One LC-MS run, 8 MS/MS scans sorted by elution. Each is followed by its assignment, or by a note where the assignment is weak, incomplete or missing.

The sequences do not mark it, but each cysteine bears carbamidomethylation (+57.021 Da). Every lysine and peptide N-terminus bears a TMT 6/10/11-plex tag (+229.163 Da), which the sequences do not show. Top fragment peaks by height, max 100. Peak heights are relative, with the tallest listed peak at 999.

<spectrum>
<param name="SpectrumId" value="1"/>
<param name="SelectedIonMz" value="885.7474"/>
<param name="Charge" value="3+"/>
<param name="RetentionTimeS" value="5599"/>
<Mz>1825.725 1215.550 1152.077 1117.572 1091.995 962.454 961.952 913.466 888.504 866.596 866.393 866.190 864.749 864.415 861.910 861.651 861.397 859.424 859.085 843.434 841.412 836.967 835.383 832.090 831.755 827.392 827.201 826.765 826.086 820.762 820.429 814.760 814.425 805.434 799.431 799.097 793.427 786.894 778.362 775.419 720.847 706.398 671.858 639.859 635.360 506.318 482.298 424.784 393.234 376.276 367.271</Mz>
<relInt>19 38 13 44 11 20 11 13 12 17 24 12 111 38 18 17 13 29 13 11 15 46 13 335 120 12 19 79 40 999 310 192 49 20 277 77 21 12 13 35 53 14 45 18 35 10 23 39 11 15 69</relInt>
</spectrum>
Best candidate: YLEAS[Phospho]INDYM[Oxidation]S[Phospho]DDKK [90%]
Formula: C101[13C]12H180N21[15N]3O42P2S
Precursor error: +0.3 ppm
Explained intensity: 19%
Peak labels: 864.749 precursor-CH4SO 3+ M+1; 367.271 y2 2+; 720.847 y7 2+; 671.858 y7-H3PO4 2+; 1117.572 b8-H3PO4; 424.784 y3 2+; 1215.550 b8; 864.415 precursor-CH4SO 3+; 635.360 b3; 775.419 b5-H3PO4; 482.298 y4 2+; 962.454 y12-H3PO4 2+ M+1; 376.276 y1; 706.398 b4; 835.383 y9 2+; 778.362 y8 2+; 888.504 b6-H3PO4; 961.952 y12-H3PO4 2+; 393.234 b1; 506.318 b2

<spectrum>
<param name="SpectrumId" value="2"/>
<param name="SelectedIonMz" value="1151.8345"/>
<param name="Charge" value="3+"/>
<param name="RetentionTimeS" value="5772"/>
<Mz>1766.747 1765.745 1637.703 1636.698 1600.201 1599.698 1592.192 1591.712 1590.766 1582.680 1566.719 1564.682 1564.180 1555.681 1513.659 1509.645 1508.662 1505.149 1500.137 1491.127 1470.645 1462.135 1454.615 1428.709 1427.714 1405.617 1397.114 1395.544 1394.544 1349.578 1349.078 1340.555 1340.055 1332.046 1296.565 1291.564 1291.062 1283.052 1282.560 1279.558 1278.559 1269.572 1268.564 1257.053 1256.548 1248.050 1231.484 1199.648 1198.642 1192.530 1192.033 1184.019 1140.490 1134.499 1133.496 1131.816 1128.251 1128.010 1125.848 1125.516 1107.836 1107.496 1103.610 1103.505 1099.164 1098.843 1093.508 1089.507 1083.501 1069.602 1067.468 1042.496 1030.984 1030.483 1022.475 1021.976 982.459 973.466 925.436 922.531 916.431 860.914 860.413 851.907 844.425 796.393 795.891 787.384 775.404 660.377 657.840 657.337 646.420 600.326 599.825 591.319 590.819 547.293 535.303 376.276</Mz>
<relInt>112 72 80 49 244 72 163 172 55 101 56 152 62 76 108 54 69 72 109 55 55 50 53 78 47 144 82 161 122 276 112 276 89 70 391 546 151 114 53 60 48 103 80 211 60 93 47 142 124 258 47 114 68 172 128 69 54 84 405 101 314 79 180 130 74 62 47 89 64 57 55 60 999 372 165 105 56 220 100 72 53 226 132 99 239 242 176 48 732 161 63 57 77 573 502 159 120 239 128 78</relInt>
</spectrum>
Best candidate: TSELDS[Phospho]ECYPNEEYNDEFFENRK [99%]
Formula: C140[13C]8H216N33[15N]2O56PS
Precursor error: +0.6 ppm
Explained intensity: 52%
Peak labels: 775.404 b5; 600.326 y7 2+ M+1; 599.825 y7 2+; 1296.565 b9-H3PO4; 1030.483 y14 2+; 1340.555 y18 2+ M+1; 796.393 y10 2+ M+1; 547.293 b3; 844.425 b6-H3PO4; 860.914 y11 2+ M+1; 973.466 b7-H3PO4; 795.891 y10 2+; 1134.499 b8-H3PO4 M+1; 1022.475 y14-NH3 2+ M+1; 660.377 b4; 1395.544 b9 M+1; 591.319 y7-H2O 2+ M+1; 1291.062 y18-H3PO4 2+; 1199.648 y7 M+1; 860.413 y11 2+; 1103.505 y15-NH3 2+; 1133.496 b8-H3PO4; 535.303 y6 2+; 1198.642 y7; 1394.544 b9; 590.819 y7-H2O 2+; 1766.747 b13-H3PO4 M+1; 1021.976 y14-NH3 2+; 851.907 y11-NH3 2+; 1340.055 y18 2+; 1637.703 b12-H3PO4 M+1; 1428.709 y9 M+1; 376.276 y1; 646.420 y3; 1765.745 b13-H3PO4; 922.531 y5; 657.840 y8 2+ M+1; 1256.548 y17 2+; 1069.602 y6; 657.337 y8 2+; 1590.766 y10; 1636.698 b12-H3PO4; 787.384 y10-NH3 2+; 1192.033 y16 2+; 1427.714 y9; 1231.484 b8

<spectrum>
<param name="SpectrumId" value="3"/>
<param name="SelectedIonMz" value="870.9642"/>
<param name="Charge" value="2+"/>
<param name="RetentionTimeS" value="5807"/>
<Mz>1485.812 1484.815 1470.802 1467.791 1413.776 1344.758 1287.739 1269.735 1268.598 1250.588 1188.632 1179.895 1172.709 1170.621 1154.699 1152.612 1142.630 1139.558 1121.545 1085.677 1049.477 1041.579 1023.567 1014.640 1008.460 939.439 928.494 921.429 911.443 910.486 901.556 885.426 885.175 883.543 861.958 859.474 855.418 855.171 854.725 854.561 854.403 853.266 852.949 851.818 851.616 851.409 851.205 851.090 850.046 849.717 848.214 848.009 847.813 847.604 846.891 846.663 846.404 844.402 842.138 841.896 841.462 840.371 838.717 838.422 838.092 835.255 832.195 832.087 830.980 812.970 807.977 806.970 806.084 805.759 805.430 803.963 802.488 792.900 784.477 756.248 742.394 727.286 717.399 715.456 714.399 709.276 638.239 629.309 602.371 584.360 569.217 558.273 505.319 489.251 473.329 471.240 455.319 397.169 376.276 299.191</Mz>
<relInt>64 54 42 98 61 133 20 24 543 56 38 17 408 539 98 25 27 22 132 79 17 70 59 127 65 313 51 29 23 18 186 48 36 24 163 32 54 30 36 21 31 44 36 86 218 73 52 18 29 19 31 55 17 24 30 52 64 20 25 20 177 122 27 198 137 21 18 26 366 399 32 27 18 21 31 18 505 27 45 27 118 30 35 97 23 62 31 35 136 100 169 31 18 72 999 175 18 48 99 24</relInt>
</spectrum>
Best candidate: S[Phospho]GDSALVSLEPK [99%]
Formula: C67[13C]8H128N15[15N]2O27P
Precursor error: +1.5 ppm
Explained intensity: 65%
Peak labels: 473.329 y2; 1268.598 b10; 1170.621 b10-H3PO4; 802.488 y5; 1172.709 y9; 939.439 b7; 901.556 y6; 841.462 b7-H3PO4; 471.240 b3-H3PO4; 569.217 b3; 861.958 precursor-H2O 2+; 602.371 y3; 1344.758 y11; 1121.545 b9-H2O; 1014.640 y7; 840.371 b6; 742.394 b6-H3PO4; 584.360 y3-H2O; 376.276 y1; 1154.699 y9-H2O; 715.456 y4; 1085.677 y8; 1041.579 b9-H3PO4; 1008.460 b8-H2O; 709.276 b5-H2O; 1250.588 b10-H2O; 928.494 b8-H3PO4; 397.169 b1; 784.477 y5-H2O; 629.309 b5-H3PO4; 638.239 b4-H2O; 558.273 b4-H3PO4; 727.286 b5; 921.429 b7-H2O; 1269.735 y10-H2O; 883.543 y6-H2O; 911.443 a7; 1139.558 b9; 1287.739 y10; 455.319 y2-H2O

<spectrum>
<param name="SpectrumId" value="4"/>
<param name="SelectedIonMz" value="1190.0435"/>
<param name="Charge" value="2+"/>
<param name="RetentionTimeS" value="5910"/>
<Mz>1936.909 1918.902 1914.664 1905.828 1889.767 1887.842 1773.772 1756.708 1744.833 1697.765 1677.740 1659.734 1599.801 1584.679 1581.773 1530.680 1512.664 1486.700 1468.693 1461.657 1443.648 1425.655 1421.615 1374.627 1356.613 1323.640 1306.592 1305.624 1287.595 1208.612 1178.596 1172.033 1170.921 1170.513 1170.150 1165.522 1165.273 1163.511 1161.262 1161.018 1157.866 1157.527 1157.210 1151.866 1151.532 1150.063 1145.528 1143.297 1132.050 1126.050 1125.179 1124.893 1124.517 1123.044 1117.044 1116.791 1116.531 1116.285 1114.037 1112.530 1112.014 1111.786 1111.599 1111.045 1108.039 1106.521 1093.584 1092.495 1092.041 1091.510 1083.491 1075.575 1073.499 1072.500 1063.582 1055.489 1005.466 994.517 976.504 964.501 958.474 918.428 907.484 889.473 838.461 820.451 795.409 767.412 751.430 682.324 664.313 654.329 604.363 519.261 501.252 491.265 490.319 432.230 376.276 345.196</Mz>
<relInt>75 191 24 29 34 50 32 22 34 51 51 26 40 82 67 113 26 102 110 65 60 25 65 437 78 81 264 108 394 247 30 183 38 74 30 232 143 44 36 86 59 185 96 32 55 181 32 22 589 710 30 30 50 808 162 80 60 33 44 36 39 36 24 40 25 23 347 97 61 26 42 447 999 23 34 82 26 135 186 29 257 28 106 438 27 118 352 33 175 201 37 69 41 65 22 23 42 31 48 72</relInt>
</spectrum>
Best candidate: DSSYLYDDVSSS[Phospho]FNNK [99%]
Formula: C95[13C]8H154N21[15N]2O39P
Precursor error: +0.1 ppm
Explained intensity: 47%
Peak labels: 1073.499 b7; 1374.627 b10; 1287.595 b9; 795.409 b5; 1093.584 y8-H3PO4; 1306.592 y9; 958.474 b6; 1208.612 y9-H3PO4; 682.324 b4; 751.430 y4; 994.517 y7-H3PO4; 820.451 y5-H3PO4; 1530.680 b12-H3PO4; 907.484 y6-H3PO4; 1486.700 y11-H3PO4; 1092.495 y7; 1055.489 b7-H2O; 1584.679 y11; 1323.640 y10-H3PO4; 1356.613 b10-H2O; 1936.909 y15-H3PO4; 1170.513 b8-H2O; 345.196 b1; 654.329 a4; 1461.657 b11; 519.261 b3; 1421.615 y10; 1443.648 b11-H2O; 1697.765 y12; 1677.740 b13-H3PO4; 376.276 y1; 490.319 y2; 604.363 y3; 664.313 b4-H2O; 1889.767 b14; 767.412 a5; 432.230 b2; 1905.828 b15-H3PO4; 918.428 y5; 1005.466 y6; 491.265 a3; 501.252 b3-H2O

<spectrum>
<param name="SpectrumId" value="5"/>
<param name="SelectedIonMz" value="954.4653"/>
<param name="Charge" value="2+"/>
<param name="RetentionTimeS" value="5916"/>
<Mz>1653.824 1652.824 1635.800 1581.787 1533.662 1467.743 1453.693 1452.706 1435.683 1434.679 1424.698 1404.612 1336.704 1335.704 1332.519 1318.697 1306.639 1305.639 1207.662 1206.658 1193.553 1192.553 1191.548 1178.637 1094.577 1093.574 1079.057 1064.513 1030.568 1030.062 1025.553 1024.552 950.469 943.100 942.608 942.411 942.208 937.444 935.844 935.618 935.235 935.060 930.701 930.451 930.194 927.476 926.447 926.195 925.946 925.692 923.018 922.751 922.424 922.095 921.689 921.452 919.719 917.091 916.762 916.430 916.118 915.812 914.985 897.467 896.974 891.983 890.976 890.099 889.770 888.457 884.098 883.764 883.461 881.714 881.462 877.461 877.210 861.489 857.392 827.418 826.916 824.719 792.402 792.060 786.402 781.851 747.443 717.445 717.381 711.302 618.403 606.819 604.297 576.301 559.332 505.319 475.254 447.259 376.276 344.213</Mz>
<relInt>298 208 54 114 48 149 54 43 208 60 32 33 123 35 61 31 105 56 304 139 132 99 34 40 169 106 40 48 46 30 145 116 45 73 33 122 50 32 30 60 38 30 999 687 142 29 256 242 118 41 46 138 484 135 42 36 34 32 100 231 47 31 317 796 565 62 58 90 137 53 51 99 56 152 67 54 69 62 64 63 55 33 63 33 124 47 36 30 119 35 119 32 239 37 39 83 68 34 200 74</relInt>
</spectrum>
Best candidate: NMELS[Phospho]YNELEK [99%]
Formula: C74[13C]8H133N16[15N]2O29PS
Precursor error: +0.4 ppm
Explained intensity: 18%
Peak labels: 604.297 b3; 376.276 y1; 1025.553 y6 M+1; 1206.658 y8-H3PO4; 1193.553 b8-H3PO4 M+1; 786.402 b5-H3PO4; 618.403 y3; 717.381 b4; 1024.552 y6; 1093.574 y7-H3PO4; 1192.553 b8-H3PO4; 505.319 y2; 344.213 b1; 475.254 b2; 861.489 y5; 1434.679 b10-H3PO4; 1305.639 b9-H3PO4; 576.301 a3; 747.443 y4; 1335.704 y9-H3PO4; 447.259 a2; 1191.548 y7

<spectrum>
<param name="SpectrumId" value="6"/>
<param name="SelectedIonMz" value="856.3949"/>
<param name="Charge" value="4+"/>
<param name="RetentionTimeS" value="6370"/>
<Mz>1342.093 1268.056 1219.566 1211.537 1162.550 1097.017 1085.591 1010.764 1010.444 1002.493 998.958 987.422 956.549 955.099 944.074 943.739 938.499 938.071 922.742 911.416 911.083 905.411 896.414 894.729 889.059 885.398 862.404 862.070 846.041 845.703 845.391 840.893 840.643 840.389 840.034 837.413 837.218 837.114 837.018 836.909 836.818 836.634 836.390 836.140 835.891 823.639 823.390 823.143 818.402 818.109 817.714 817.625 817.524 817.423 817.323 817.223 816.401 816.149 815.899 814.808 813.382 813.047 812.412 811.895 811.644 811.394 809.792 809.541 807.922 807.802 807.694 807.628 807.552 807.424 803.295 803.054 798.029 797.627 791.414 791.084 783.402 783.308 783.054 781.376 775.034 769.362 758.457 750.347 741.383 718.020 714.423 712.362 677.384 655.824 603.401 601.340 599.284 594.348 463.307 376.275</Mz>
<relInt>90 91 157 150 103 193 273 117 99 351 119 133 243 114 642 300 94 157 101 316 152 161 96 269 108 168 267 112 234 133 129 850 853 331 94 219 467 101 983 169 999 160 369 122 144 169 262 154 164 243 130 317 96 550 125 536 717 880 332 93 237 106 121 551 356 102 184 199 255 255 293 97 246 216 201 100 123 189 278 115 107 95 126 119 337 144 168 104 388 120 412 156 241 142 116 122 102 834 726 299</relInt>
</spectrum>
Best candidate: LEEIIEENES[Phospho]HTERTEGDNFM[Oxidation]MSK [55%]; else LEEIIEENESHT[Phospho]ERTEGDNFM[Oxidation]MSK [35%]; else LEEIIEENESHTERT[Phospho]EGDNFM[Oxidation]MSK [5%]
The doubt is over which residue is modified.
Peak labels under the best match: 840.643 precursor-CH4SO 4+ M+1; 840.893 precursor-CH4SO 4+ M+2; 594.348 y3; 463.307 y2; 944.074 b21 3+ M+1; 714.423 b4; 741.383 y4; 836.390 y12-H2O 2+; 1002.493 y6; 840.389 precursor-CH4SO 4+; 943.739 b21 3+; 376.275 y1; 807.694 b18 3+; 1085.591 b7; 894.729 b20 3+; 956.549 b6; 677.384 y4-CH4SO; 846.041 b19 3+ M+1; 818.402 b12-H3PO4 2+; 987.422 b22 3+; 845.703 b19 3+; 845.391 y12 2+; 601.340 b3; 998.958 y15-H3PO4 2+; 750.347 b16 3+; 938.499 y6-CH4SO; 1268.056 b19 2+

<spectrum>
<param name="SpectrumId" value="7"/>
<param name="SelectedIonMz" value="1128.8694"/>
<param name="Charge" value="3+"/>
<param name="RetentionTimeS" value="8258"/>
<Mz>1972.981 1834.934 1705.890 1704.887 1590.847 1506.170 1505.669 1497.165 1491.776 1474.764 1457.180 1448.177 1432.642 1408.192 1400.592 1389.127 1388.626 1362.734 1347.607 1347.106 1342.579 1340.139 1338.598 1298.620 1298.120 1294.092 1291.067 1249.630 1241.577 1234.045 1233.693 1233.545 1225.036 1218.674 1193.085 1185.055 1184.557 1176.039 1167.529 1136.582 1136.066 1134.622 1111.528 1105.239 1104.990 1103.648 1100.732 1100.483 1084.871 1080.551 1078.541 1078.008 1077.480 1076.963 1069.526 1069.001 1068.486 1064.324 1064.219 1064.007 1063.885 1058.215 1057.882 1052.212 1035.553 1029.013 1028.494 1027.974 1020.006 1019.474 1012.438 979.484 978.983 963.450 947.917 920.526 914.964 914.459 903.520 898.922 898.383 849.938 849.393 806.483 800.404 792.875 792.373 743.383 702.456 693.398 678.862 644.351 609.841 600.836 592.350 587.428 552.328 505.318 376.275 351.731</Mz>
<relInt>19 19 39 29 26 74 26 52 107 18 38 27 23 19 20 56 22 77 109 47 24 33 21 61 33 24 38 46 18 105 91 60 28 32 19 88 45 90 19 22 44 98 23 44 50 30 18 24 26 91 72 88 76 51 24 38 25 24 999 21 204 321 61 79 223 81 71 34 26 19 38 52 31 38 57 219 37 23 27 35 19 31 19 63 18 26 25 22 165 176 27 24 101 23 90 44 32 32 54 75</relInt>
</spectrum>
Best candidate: KNSNTVDS[Phospho]S[Phospho]ENVEEVVDNLTSEK [35%]; else KNS[Phospho]NTVDS[Phospho]SENVEEVVDNLTSEK [20%]; else KNS[Phospho]NTVDSS[Phospho]ENVEEVVDNLTSEK [20%]; else KNSNT[Phospho]VDS[Phospho]SENVEEVVDNLTSEK [10%]
The doubt is over which residue is modified.
Peak labels under the best match: 1035.553 y7; 920.526 y6; 693.398 y4; 1491.776 y11; 1134.622 y8; 1233.693 y9; 592.350 y3; 1362.734 y10; 806.483 y5; 1389.127 b20-NH3 2+ M+1; 376.275 y1; 587.428 b1; 1705.890 y13 M+1; 505.318 y2; 1704.887 y13; 1590.847 y12; 1342.579 y21 2+; 600.836 b7-NH3 2+; 1388.626 b20-NH3 2+

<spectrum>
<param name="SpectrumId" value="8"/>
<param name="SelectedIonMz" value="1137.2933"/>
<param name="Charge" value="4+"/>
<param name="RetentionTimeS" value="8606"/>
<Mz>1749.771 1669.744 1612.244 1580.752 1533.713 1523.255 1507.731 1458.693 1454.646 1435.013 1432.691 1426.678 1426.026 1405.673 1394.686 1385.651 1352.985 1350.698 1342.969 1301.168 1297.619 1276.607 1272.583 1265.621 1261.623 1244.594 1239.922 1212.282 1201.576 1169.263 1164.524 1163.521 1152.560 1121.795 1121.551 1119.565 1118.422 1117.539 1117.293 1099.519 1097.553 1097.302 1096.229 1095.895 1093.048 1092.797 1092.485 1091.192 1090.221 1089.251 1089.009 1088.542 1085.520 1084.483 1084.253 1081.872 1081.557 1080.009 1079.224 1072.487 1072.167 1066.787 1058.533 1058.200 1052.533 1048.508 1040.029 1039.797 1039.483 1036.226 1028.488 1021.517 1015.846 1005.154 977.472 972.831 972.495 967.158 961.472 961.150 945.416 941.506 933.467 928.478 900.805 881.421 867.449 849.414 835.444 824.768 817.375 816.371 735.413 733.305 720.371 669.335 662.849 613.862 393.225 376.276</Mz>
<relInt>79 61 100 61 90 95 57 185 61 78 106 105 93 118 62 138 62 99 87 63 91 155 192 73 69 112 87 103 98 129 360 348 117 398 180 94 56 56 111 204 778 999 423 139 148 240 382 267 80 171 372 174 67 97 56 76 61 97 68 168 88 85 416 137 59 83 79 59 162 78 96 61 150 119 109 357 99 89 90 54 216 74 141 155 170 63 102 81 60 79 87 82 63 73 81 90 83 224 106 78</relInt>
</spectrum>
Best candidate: KQVEVS[Phospho]DNEEAADKEEEVTDEQLAFEM[Oxidation]FEFAR [90%]
Formula: C185[13C]12H305N43[15N]3O72PS
Precursor error: +1.1 ppm
Explained intensity: 22%
Peak labels: 1092.485 y8; 1164.524 y9 M+1; 1163.521 y9; 613.862 b7-H3PO4 2+; 945.416 y7; 1099.519 y9-CH4SO; 1276.607 y10; 928.478 b13-H3PO4 2+; 1005.154 b20 3+; 977.472 b13 2+; 393.225 y3; 1028.488 y8-CH4SO; 1533.713 y12; 669.335 y5; 662.849 b7 2+; 816.371 y6; 1749.771 y14; 735.413 b9-H3PO4 2+; 881.421 y7-CH4SO; 835.444 b11-H3PO4 2+

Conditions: Derived from Plasmodium falciparum 3D7. Sample conditions: strain: 3D7 DiCre PP7-HA:loxP; material: schizonts (saponin-lysed parasite pellet); medium: RPMI 1640 with Albumax II in human erythrocytes; extract: SMOAC phosphopeptide enrichment, basic reversed-phase fractionation; tmt channels: vehicle (DMSO) vs rapamycin-induced PP7 disruption, 5 each; fraction: fraction 4. Digested with trypsin. The instrument was Orbitrap Eclipse, and the fragmentation method was CID.